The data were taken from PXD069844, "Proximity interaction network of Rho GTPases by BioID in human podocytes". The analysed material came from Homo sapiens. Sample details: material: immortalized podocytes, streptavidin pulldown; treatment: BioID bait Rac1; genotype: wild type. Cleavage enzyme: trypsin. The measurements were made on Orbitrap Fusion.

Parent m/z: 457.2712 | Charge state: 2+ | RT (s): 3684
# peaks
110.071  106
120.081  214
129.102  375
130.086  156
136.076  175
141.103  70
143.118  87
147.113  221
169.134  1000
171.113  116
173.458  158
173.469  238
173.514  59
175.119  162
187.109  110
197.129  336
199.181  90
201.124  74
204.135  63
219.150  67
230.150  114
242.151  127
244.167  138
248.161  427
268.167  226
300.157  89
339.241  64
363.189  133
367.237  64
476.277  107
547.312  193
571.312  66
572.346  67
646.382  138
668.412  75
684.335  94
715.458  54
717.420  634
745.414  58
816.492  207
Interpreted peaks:
147.113	y1 +K
248.161	y2 +T
363.189	y3 +D
476.277	y4 +L
547.312	y5 +A
646.382	y6 +V
717.420	y7 +A
816.492	y8 +V
197.129	b2 +PV
268.167	b3 +A
367.237	b4 +V
129.102	y1-H2O
130.086	y1-NH3
230.150	y2-H2O
169.134	a2
339.241	a4
143.118	internal VA-CO
171.113	internal VA
242.151	internal AVA
300.157	internal ALD
Top hit: PVAVALDTK (confidence 99%)
Modifications: none
Molecular formula: C41H72N10O13
Precursor mass error: -0.2 ppm
Cleavages seen: 8 of 8
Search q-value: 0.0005
Protein match: Pyruvate kinase PKM (PKM, P14618)
Residues: 107-115
Taxon: Homo sapiens